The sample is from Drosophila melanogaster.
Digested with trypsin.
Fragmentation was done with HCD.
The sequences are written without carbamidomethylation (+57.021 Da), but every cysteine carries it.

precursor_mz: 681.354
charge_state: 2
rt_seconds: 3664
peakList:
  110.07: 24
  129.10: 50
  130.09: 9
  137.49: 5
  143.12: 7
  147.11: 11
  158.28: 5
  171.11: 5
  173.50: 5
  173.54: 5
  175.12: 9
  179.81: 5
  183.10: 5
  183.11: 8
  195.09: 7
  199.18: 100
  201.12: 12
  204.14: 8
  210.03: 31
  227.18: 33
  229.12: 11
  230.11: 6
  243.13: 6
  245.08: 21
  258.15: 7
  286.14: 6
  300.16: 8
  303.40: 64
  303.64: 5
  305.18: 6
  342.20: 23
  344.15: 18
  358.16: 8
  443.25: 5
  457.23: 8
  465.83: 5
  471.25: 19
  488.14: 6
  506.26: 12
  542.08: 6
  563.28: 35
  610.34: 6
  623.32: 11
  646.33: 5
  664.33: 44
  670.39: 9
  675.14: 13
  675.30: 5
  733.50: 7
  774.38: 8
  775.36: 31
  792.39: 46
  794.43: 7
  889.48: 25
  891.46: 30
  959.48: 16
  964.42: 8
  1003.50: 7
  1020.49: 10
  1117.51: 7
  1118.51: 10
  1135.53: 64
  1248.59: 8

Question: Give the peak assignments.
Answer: y1-H2O at 129.10; y1-NH3 at 130.09; y1 at 147.11; a2 at 199.18; internal ID-CO at 201.12; y2 at 204.14; b2 at 227.18; internal ID at 229.12; internal QT at 230.11; internal DE at 245.08; y3 at 305.18; b3 at 342.20; internal DEV at 344.15; internal IDE at 358.16; a4 at 443.25; internal IDEV at 457.23; b4 at 471.25; y6 at 506.26; y7 at 563.28; y8-H2O at 646.33; y8 at 664.33; y9-H2O at 774.38; y9-NH3 at 775.36; y9 at 792.39; y10 at 891.46; y11 at 1020.49; y12-H2O at 1117.51; y12-NH3 at 1118.51; y12 at 1135.53

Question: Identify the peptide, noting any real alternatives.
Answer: LIDEVQTGGGSTGK
Match confidence: 0.99

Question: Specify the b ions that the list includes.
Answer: b2, b3 and b4.

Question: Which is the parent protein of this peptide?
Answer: (S)-3-amino-2-methylpropionate transaminase (Gabat, Q8MYV0), residues 311 to 324; number of other genes with the same peptide: 1.

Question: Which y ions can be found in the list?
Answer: y1, y2, y3, y6, y7, y8, y9, y10, y11 and y12.

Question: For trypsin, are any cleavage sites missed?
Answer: None present.